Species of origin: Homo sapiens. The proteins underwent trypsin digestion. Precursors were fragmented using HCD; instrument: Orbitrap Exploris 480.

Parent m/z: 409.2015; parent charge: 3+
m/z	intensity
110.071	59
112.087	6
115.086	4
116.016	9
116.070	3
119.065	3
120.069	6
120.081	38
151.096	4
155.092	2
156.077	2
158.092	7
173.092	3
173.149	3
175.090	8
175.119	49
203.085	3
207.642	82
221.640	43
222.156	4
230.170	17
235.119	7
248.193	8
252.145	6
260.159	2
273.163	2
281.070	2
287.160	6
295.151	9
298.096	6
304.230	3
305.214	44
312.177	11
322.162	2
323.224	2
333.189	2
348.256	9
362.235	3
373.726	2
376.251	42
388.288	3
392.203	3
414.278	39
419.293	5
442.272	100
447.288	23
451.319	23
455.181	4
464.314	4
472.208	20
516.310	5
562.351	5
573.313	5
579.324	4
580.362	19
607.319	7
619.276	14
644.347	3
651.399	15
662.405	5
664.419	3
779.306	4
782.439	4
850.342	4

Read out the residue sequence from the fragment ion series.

The precursor is at m/z 409.2015, its charge is 3+, and its neutral mass is 1224.583 Da.

y ions: C-terminus first, starting mass water plus a proton (19.018):
y1 175.119: +156.101 = R
y2 312.177: +137.058 = H
y3 472.208: +160.031 = C(+57.02)
y4 619.276: +147.068 = F
y5 779.306: +160.030 = C(+57.02)
y6 850.342: +71.036 = A
Last y ion to whole peptide (MH+): 375.25 = A with the terminal +304.21

b-ion ladder, read starting at the N-terminus, from a single proton (1.007):
b1 376.251: +375.244 = A with the terminal +304.21
b2 447.288: +71.037 = A
b3 607.319: +160.031 = C(+57.02)

The assignment is [+304.2071]-AAC[+57.0215]FC[+57.0215]HR, and calculation gives its mass as 1224.582 Da.

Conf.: 99%
Annotated peaks:
m/z 110.071: Imm-H
m/z 175.119: y1
m/z 305.214: tag ion
m/z 376.251: b1
m/z 120.081: Imm-F
m/z 447.288: b2
m/z 472.208: y3
m/z 619.276: y4
m/z 312.177: y2
m/z 348.256: a1
m/z 295.151: y2-17
m/z 158.092: y1-17
m/z 607.319: b3
m/z 112.087: Imm-R-17
m/z 419.293: a2
m/z 579.324: a3
m/z 779.306: y5
m/z 850.342: y6
m/z 455.181: y3-17